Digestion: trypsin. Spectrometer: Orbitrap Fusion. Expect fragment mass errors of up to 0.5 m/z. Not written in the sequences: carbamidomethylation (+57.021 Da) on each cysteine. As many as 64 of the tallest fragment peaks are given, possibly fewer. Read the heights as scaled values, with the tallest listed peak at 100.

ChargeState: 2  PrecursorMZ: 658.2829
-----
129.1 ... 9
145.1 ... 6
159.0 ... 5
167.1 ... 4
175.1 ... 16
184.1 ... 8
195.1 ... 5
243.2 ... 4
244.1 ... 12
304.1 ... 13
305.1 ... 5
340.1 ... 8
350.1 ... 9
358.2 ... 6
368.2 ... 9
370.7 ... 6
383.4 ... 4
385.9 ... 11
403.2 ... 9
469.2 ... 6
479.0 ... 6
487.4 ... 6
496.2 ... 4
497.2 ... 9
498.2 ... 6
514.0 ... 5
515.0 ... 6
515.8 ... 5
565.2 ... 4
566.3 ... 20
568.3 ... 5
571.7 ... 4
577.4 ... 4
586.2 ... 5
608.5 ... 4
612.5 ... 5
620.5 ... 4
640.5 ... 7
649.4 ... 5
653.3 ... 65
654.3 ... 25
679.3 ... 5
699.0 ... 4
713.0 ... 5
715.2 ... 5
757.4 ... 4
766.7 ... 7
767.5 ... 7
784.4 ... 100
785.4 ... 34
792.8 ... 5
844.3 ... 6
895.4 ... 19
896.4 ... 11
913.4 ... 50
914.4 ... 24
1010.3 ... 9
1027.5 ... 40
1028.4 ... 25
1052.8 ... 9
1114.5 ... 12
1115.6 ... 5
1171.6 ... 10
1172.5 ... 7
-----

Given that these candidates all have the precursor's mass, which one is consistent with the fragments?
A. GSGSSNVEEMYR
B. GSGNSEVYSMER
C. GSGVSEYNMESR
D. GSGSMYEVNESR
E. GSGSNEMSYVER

Which one? E, GSGSNEMSYVER. Looking at matched b and y ions, we get 8 for A, 9 for B, 5 for C, 8 for D and 13 for E.

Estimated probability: 0.99
Fragment matches:
b2 145.1
y1 175.1
b3-H2O 184.1
y2 304.1
y3 or b5 403.2
y4 566.3
precursor-H2O++ 649.4
y5 653.3
y5 isotope 654.3
y6 784.4
y6 isotope 785.4
b9-H2O or y7-H2O 895.4
y7 913.4
y7 isotope 914.4
y8-NH3 1010.3
y8 1027.5
y8 isotope 1028.4
y9 1114.5
y9 isotope 1115.6
y10 1171.6
y10 isotope 1172.5